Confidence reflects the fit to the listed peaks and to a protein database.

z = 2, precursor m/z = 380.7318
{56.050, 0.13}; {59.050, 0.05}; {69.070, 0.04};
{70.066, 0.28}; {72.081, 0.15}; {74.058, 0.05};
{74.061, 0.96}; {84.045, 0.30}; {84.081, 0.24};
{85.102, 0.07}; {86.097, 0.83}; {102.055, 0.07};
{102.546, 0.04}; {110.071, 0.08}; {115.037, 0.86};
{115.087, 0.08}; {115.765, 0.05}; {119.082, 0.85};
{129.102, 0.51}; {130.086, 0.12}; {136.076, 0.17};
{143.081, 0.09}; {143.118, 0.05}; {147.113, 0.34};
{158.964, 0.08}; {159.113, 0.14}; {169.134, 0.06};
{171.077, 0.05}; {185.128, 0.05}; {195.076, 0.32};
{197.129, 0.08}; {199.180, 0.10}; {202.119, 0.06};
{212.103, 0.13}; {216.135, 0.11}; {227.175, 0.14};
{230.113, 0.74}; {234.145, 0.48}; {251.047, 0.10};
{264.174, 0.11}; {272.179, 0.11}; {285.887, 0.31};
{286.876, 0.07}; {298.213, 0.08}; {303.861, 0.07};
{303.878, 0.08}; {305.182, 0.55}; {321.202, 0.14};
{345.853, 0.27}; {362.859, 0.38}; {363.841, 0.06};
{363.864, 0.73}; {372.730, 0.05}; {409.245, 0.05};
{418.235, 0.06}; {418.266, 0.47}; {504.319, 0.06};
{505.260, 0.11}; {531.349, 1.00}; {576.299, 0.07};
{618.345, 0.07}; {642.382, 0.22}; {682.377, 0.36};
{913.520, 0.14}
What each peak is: y1 +K = 147.113 | y2 +S = 234.145 | y3 +A = 305.182 | y4 +L = 418.266 | y5 +I = 531.349 | b2 +TQ = 230.113 | y1-H2O = 129.102 | y1-NH3 = 130.086 | y2-H2O = 216.135 | y6-NH3 = 642.382 | y6-H2O++ = 321.202 | b2-H2O = 212.103 | a1 = 74.061 | a2 = 202.119 | LA internal = 185.128 | IL-CO internal = 199.180 | IL internal = 227.175 | ILA internal = 298.213 | immonium Q-NH3 = 84.045 | immonium K-NH3 = 84.081 | immonium L/I = 86.097
First choice: TQILASK
Match probability: 99%
Calculated mass: 759.4491 Da | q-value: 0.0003 | From protein: Putative chlorite dismutase (NVIE_029620, A0A060HQ41) | Protein positions: 94-100 | Taxon: Nitrososphaera viennensis | Observed mass: 759.449 Da | Stretches of unproven order: T1-Q2

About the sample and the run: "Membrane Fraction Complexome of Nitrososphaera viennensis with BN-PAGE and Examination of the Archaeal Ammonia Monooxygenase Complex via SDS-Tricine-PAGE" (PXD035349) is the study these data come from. Sampled organism(s): Nitrososphaera viennensis EN76. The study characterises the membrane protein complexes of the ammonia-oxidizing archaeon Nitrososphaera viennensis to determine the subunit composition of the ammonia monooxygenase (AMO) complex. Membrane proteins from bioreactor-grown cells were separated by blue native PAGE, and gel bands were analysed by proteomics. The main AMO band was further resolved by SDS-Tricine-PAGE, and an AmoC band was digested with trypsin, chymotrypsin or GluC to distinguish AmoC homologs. Sample conditions: strain: EN76; material: membrane fraction; medium: freshwater medium with ammonium chloride and pyruvate; setting: continuous bioreactor culture; extract: n-dodecyl-beta-D-maltoside solubilised membrane proteins, gel bands. Cleavage enzyme: trypsin. Instrument used: Q Exactive HF. Peaks come from MaxQuant's processed lists, in which most multiply charged fragments are given as 1+.